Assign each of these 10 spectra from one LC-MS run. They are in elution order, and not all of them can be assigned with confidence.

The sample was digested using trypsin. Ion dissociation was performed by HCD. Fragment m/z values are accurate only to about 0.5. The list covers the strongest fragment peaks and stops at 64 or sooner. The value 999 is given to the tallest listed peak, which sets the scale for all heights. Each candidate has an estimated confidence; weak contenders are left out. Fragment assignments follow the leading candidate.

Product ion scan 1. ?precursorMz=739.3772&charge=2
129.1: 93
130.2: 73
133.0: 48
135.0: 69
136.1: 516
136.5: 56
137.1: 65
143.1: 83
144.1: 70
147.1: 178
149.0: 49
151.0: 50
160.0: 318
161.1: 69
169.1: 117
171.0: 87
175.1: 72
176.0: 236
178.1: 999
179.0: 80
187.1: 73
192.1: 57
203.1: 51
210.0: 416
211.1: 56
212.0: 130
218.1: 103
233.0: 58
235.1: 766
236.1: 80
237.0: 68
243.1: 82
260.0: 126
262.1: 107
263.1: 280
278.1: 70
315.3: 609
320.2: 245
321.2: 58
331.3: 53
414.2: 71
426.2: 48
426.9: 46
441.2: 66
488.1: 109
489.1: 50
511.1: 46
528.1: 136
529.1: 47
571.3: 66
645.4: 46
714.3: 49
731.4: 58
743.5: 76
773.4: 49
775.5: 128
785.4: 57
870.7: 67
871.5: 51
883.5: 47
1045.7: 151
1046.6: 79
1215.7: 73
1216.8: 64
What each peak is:
- 147.1: y1
- 218.1: y2
- 315.3: y3
- 414.2: y4
- 645.4: y6
- 773.4: y7
- 1045.7: y10
- 1215.7: y12
- 263.1: b2
- 320.2: b3
- 129.1: y1-H2O
- 235.1: a2
- 1046.6: y10 iso1
- 1216.8: y12 iso1
What it could be: {"YVGLSANQC(cam)AVPAK": "secure"}
Modified residues: carbamidomethylation on C9; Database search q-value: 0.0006; Specificity: one end was not made by the enzyme

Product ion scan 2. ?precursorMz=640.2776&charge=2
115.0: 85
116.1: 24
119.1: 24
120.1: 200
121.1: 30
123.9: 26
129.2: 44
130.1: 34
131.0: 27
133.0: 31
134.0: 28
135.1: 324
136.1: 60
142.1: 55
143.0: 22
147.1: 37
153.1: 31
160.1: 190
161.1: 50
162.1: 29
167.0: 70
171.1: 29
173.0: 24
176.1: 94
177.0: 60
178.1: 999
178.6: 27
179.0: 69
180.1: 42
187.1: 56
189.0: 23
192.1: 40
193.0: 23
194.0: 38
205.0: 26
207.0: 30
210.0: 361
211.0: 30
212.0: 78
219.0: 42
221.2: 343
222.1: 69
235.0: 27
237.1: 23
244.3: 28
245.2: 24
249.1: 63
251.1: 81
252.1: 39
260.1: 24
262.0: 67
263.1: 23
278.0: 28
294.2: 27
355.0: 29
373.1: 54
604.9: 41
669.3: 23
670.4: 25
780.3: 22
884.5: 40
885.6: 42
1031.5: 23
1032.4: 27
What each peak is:
- 147.1: y1
- 262.0: y2
- 669.3: y5
- 1031.5: y8
- 249.1: b2
- 129.2: y1-H2O
- 373.1: y3-H2O
- 780.3: y6-NH3
- 221.2: a2
- 120.1: imm(F)
What it could be: {"TFFSQDYEDK": "favoured"}

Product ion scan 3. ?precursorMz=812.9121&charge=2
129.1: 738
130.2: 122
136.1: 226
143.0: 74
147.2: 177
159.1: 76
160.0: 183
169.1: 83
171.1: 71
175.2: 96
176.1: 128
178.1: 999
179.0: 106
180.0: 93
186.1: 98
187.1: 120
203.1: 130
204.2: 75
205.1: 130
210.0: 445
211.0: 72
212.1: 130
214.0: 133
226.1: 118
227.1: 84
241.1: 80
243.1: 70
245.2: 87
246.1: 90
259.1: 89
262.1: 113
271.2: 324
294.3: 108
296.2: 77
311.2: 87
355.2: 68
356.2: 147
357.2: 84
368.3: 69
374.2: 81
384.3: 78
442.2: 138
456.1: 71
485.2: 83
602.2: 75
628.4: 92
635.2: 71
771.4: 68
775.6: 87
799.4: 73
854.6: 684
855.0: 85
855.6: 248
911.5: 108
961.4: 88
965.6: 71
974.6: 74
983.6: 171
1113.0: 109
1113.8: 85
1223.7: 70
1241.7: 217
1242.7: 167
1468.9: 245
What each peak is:
- 175.2: y1
- 442.2: y4
- 628.4: y6
- 854.6: y8
- 983.6: y9
- 1241.7: y11
- 1468.9: y14
- 214.0: b2
- 271.2: b3
- 384.3: b4
- 771.4: b7
- 368.3: y3-NH3
- 965.6: y9-H2O
- 1223.7: y11-H2O
- 129.1: a1
- 186.1: a2
- 243.1: a3
- 1242.7: y11 iso1
What it could be: {"(cam)-VGGLEEEPESVGPLR": "favoured"}

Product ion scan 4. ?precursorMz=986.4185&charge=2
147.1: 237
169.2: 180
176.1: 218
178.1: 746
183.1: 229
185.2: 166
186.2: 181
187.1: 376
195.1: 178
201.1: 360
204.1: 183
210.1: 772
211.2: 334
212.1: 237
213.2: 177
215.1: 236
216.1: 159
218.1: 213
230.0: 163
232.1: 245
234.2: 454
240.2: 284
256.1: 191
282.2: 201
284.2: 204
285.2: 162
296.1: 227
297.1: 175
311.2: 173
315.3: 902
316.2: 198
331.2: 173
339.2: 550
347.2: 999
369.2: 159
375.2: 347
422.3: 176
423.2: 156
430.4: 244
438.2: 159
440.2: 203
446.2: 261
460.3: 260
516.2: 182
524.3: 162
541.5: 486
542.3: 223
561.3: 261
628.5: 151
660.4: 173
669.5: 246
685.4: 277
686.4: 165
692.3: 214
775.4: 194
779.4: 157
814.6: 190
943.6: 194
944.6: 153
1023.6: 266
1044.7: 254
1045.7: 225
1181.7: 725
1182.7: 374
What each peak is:
- 147.1: y1
- 218.1: y2
- 315.3: y3
- 430.4: y4
- 660.4: y6
- 775.4: y7
- 1023.6: y9
- 1181.7: y11
- 215.1: b2
- 375.2: b3
- 446.2: b4
- 561.3: b5
- 692.3: b6
- 187.1: a2
- 347.2: a3
- 1182.7: y11 iso1
What it could be: {"DVC(cam)ADMVGTFTDTEDPAK": "secure"}
Modified residues: carbamidomethylation on C3; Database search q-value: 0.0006; Specificity: one end was not made by the enzyme

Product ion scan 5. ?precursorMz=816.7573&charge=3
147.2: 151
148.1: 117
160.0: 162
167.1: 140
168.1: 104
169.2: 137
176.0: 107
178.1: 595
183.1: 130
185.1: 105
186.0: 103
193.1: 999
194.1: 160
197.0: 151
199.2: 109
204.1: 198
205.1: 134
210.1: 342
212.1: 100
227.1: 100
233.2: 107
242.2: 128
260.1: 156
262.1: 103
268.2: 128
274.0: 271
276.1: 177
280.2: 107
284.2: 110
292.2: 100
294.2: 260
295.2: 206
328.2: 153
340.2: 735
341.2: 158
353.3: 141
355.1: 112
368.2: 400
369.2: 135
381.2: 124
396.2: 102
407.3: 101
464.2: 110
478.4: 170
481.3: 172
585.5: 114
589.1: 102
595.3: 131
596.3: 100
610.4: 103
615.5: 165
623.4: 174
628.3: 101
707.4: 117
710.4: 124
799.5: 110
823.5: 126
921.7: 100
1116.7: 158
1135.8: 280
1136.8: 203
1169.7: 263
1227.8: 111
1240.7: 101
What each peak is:
- 147.2: y1
- 294.2: y2
- 407.3: y3
- 478.4: y4
- 615.5: y5
- 1116.7: y9
- 368.2: b2
- 481.3: b3
- 276.1: y2-H2O
- 193.1: a1
- 340.2: a2
- 369.2: b2 iso1
What it could be: {"(cam)-YFIKPLGLTNQDEQEHALFK": "outside chance"}

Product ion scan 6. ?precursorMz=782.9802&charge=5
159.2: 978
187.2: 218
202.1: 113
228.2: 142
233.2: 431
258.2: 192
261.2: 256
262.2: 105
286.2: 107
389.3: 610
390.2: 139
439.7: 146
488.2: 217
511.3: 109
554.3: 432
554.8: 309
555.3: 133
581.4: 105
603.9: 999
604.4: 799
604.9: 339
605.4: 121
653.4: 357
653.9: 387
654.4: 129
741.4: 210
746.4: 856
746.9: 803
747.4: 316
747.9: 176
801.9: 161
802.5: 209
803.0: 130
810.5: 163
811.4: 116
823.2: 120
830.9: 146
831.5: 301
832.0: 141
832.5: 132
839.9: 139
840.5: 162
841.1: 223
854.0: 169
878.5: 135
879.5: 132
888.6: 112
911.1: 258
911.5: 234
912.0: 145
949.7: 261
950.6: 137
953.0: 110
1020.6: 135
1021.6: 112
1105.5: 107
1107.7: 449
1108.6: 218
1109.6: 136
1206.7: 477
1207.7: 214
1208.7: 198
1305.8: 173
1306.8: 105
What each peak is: no ion series assigned
What it could be: no confident match

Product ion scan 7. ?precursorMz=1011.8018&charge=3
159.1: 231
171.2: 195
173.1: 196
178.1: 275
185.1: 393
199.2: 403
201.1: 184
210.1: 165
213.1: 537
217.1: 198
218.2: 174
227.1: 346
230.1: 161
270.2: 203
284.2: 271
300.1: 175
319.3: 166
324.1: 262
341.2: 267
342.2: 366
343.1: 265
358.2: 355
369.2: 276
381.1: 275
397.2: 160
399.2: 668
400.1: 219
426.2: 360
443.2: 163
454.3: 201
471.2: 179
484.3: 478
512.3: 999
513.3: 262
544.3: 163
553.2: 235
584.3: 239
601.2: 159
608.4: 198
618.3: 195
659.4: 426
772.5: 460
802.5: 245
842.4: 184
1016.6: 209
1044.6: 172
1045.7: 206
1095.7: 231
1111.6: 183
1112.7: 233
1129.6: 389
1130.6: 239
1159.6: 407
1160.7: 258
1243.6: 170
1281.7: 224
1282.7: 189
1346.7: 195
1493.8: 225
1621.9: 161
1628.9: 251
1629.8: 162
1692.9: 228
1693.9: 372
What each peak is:
- 218.2: y2
- 319.3: y3
- 1044.6: y10
- 1159.6: y11
- 1692.9: y16
- 1346.7: y25 2+
- 213.1: b2
- 342.2: b3
- 399.2: b4
- 512.3: b5
- 659.4: b6
- 772.5: b7
- 1129.6: b10
- 201.1: y2-NH3
- 802.5: y15-H2O 2+
- 324.1: b3-H2O
- 1111.6: b10-H2O
- 185.1: a2
- 484.3: a5
- 381.1: b4-H2O or y7 2+
- 400.1: b4 iso1
- 513.3: b5 iso1
- 1130.6: b10 iso1
- 1160.7: y11 iso1
What it could be: {"DPEGLFLQDNIVAEFSVDEN(-nh3)GHM(ox)SATAK": "uncertain"}

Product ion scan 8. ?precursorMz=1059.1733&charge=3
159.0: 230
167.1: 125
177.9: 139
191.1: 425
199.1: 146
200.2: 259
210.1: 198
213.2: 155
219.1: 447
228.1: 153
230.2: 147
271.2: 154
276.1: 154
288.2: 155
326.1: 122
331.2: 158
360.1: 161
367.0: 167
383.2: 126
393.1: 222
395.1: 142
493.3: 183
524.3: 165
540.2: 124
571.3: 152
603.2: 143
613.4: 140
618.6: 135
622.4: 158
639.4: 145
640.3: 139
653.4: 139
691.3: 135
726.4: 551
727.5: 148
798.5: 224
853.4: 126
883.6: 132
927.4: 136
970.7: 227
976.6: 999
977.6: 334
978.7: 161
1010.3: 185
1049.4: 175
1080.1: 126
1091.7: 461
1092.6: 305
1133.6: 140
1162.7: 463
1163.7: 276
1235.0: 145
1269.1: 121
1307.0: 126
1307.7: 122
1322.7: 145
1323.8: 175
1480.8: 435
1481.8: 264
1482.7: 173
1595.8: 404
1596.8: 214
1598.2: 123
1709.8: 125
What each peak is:
- 331.2: y2
- 1010.3: y9
- 976.6: y18 2+
- 159.0: b2
- 230.2: b3
- 622.4: b7
- 571.3: y5-NH3
What it could be: {"TGASASFNSTDPSPEEPPAPSHPHTSSLGRR as its M+1 isotope": "uncertain"}

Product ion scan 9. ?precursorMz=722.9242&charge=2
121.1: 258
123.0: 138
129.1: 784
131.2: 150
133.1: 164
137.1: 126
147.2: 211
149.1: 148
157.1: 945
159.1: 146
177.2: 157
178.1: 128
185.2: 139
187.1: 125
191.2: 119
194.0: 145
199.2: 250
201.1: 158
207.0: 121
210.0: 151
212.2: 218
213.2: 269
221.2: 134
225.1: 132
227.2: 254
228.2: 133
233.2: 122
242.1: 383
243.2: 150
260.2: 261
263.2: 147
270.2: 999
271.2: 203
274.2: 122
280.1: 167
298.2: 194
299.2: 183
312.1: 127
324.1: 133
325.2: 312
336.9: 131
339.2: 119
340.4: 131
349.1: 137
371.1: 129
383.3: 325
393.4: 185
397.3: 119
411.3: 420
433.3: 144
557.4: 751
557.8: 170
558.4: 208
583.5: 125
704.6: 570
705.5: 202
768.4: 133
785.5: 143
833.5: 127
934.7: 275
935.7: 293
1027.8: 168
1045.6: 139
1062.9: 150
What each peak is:
- 147.2: y1
- 260.2: y2
- 557.4: y5
- 704.6: y6
- 833.5: y7
- 934.7: y8
- 157.1: b1
- 270.2: b2
- 383.3: b3
- 1045.6: y9-NH3
- 129.1: a1
- 242.1: a2 or y2-H2O
- 705.5: y6 iso1
What it could be: {"(carb)-LLLQTEFPSLLK": "probable"}
Modified residues: carbamylation on the N-terminus; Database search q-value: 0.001

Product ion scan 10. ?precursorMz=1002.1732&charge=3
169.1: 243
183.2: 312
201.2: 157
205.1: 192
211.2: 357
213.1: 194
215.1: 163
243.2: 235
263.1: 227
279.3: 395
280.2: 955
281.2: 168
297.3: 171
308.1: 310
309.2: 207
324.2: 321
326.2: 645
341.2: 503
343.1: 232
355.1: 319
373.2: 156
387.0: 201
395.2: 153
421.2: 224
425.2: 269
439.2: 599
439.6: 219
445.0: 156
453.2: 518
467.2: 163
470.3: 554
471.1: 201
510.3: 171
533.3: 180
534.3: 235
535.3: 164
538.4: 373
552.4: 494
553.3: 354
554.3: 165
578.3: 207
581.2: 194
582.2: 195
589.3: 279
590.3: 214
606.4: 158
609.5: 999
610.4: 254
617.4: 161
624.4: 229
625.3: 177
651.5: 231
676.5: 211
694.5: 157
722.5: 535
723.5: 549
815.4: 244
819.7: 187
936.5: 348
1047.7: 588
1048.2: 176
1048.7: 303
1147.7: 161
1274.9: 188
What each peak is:
- 279.3: y2
- 439.2: y3
- 538.4: y4
- 625.3: y5
- 211.2: b2
- 324.2: b3
- 552.4: b5
- 651.5: b6
- 722.5: b7
- 1047.7: b10
- 1048.2: b20 2+
- 421.2: y3-H2O
- 534.3: b5-H2O
- 183.2: a2
- 694.5: a7
- 1274.9: b25-H2O 2+ or b13
What it could be: {"LPIIDVAPLDVGAPDQEFGFDIGSVC(cam)FL": "probable"}
Modified residues: carbamidomethylation on C26; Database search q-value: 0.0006